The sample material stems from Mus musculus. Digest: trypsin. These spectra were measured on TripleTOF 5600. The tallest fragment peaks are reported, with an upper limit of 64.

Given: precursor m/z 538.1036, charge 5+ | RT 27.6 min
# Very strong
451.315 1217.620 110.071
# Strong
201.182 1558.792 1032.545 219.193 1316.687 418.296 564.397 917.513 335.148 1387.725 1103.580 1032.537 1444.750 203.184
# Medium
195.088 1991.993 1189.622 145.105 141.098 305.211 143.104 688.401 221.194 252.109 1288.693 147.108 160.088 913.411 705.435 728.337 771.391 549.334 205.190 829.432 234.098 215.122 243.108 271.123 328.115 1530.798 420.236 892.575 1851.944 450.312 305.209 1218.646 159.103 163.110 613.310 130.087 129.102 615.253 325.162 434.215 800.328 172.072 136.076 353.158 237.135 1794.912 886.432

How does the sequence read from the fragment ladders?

Precursor at m/z 538.1036 and 5+, hence neutral mass 2685.482 Da.

Series: y; read from: C-terminus; start: water plus a proton (19.018):
y1 451.315: +432.297 = K(+304.21)
y2 564.397: +113.082 = L/I
y ion 892.575: +328.178 = a gap of unknown composition
Delta (MH+ - last y): 1793.91 = a gap of unknown composition

The b-ion series, read from the N-terminus, with a start of 1.007 (one proton):
b1 418.296: +417.289 = L/I with the terminal +304.21
b2 549.334: +131.038 = M
b3 705.435: +156.101 = R
b5 917.513: +212.078 = a gap that could be D + P
b6 1032.545: +115.032 = D
b7 1103.580: +71.035 = A
b8 1217.620: +114.040 = N
b9 1316.687: +99.067 = V
b10 1387.725: +71.038 = A
b11 1444.750: +57.025 = G
b12 1558.792: +114.042 = N
b14 1794.912: +236.120 = a gap that could be H + V
b15 1851.944: +57.032 = G

Given the precursor mass, the b ion at 1851.944 and the y ion at 564.397 break bonds that are 271.16 apart: a gap of unknown composition

Sequence with mass gaps: (itraq8)-LMR[212.078 Da]DANVAGN[236.120 Da]G[271.16 Da]LK(itraq8). Read L as L or I.

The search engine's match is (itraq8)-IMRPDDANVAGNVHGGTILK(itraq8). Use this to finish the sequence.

- PD: calculated 212.080, observed 212.078
- VH: calculated 236.127, observed 236.120
- GTI: calculated 271.153, observed 271.16
Total: 2685.485 Da calculated, 2685.482 Da from the precursor.

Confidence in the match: high
Annotated peaks: 451.32 y(1), 1217.62 b(8), 110.07 imm H, 1558.79 b(12), 1032.55 b(6), 1316.69 b(9), 418.30 b(1), 564.40 y(2), 917.51 b(5), 1387.73 b(10), 1103.58 b(7), 1444.75 b(11), 195.09 int. HG, 1991.99 b(17)-18, 1189.62 a(8), 305.21 tag ion, 688.40 b(3)-17, 252.11 int. HGG, 1288.69 a(9), 705.44 b(3), 771.39 b(12)-17^2, 549.33 b(2), 829.43 b(13)^2, 243.11 int. AGN, 328.12 int. PDD, 1530.80 a(12), 892.58 y(6), 1851.94 b(15), 172.07 int. GN, 353.16 int. HGGT, 237.14 int. VH, 1794.91 b(14)